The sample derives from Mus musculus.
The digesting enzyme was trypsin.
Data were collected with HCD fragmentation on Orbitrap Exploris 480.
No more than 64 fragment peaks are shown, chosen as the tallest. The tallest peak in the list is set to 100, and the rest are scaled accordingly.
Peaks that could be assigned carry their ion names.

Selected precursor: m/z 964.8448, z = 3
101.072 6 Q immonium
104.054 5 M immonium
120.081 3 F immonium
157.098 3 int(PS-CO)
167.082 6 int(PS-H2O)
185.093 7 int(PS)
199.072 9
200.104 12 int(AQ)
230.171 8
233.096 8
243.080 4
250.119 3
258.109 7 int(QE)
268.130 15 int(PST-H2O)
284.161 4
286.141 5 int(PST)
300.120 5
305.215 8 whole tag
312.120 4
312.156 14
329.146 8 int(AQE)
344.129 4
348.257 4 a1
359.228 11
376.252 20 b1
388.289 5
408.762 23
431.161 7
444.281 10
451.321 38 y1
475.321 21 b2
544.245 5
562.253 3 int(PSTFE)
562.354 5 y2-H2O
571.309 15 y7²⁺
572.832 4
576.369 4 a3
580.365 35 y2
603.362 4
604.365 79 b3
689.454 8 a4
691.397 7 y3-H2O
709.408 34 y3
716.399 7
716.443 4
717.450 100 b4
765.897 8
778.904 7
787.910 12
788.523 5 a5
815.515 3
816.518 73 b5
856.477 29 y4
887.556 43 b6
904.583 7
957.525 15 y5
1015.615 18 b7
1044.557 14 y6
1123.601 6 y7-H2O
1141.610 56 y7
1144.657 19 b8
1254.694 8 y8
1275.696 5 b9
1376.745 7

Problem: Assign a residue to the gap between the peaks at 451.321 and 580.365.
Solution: Here the gap is 129.044, a match for glutamate (E) with its residue mass of 129.043.

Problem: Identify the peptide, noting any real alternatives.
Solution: (tmtpro)-AVEIVAQEMM(ox)TDLPSTFEEK(tmtpro) - very likely

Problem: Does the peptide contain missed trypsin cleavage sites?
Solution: No.

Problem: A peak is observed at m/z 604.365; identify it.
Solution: The peak at m/z 604.365 belongs to b3, i.e. the first 3 residues (AVE), charge 1+.

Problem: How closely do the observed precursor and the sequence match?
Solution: We calculate m/z 964.8337, so the error is +11.5 ppm.